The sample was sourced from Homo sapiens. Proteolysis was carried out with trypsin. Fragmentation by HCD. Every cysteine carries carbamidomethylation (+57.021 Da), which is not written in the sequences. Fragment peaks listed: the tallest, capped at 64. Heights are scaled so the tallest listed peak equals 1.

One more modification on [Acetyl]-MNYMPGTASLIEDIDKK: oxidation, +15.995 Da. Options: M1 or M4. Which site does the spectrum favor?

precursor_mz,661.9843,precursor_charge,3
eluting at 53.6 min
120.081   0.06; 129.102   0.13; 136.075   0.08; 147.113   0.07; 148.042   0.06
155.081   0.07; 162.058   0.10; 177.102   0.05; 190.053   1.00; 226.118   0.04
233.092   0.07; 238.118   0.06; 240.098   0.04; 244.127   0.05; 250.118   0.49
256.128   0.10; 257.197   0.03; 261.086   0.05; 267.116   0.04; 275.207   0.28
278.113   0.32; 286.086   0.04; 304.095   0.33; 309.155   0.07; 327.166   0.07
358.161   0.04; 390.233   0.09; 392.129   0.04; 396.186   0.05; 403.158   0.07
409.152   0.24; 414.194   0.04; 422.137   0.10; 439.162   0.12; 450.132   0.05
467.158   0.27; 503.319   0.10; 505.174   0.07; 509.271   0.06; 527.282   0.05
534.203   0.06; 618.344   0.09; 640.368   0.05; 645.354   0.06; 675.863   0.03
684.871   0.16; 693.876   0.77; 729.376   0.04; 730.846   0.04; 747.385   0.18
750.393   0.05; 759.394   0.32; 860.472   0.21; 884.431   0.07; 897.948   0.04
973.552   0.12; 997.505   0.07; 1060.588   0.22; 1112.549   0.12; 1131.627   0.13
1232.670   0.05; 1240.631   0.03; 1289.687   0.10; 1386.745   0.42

The peptide is [Acetyl]-M[Oxidation]NYMPGTASLIEDIDKK; the site is M1. The signal assigned to b1 at 190.053, b2 at 304.095 and y14(2+) at 759.394 is compatible with M1 and not with M4.

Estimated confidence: 0.99
Fragment ions: y1-18 = 129.102, Y immonium = 136.075, y1 = 147.113, internal-PG = 155.081, a1 = 162.058, b1 = 190.053, internal-PGT-18 = 238.118, b2-64 = 240.098, internal-DK = 244.127, internal-NY-28 = 250.118, internal-PGT = 256.128, y2-18 = 257.197, y2 = 275.207, internal-NY = 278.113, b2-18 = 286.086, b2 = 304.095, internal-PGTA = 327.166, internal-IED = 358.161, y3 = 390.233, b3-64 = 403.158, internal-NYM = 409.152, internal-PGTAS = 414.194, a3 = 439.162, b3-17 = 450.132, b3 = 467.158, y4 = 503.319, internal-PGTASL = 527.282, b4-64 = 534.203, y5 = 618.344, y12(2+) = 645.354, y13-18(2+) = 684.871, y13(2+) = 693.876, y6-18 = 729.376, y6 = 747.385, y14-18(2+) = 750.393, y14(2+) = 759.394, y7 = 860.472, y16(2+) = 897.948, y8 = 973.552, y9 = 1060.588, y10 = 1131.627, y11 = 1232.670, y12 = 1289.687, y13 = 1386.745